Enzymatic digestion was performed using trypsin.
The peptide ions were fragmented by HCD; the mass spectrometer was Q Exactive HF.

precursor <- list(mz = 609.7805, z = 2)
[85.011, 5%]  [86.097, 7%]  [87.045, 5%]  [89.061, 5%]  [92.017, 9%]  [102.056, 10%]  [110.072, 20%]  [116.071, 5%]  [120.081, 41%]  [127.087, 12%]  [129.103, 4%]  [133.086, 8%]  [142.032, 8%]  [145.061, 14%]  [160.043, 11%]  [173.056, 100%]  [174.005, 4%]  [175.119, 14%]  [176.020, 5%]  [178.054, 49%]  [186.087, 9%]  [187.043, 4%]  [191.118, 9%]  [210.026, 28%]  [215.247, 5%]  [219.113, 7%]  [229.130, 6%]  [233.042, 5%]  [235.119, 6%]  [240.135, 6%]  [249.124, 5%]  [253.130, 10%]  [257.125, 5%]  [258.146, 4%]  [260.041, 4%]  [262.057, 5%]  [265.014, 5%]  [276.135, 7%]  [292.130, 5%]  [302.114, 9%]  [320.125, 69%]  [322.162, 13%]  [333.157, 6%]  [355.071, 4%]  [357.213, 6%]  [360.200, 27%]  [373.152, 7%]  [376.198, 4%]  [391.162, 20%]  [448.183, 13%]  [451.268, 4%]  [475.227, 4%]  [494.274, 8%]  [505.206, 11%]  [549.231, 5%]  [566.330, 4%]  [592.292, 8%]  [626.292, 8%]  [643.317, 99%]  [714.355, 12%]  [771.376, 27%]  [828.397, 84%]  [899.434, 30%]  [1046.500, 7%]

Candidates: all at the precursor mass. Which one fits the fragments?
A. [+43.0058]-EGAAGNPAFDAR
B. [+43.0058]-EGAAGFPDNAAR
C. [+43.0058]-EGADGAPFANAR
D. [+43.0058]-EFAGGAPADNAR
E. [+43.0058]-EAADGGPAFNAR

D.

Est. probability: 90%
Annotated peaks: 102.06 = imm(E), 120.08 = imm(F), 145.06 = a1, 173.06 = b1, 175.12 = y1, 186.09 = int. NA, 191.12 = int. FA-CO, 219.11 = int. FA, 229.13 = y2-NH3, 240.14 = int. APA, 257.13 = int. AGGA, 276.14 = int. FAG, 292.13 = a2, 302.11 = b2-H2O, 320.13 = b2, 322.16 = y6²⁺, 333.16 = int. FAGG, 360.20 = y3, 373.15 = b3-H2O, 391.16 = b3, 448.18 = b4, 475.23 = y4, 505.21 = b5, 626.29 = y6-NH3, 643.32 = y6, 714.36 = y7, 771.38 = y8, 828.40 = y9, 899.43 = y10, 1046.50 = y11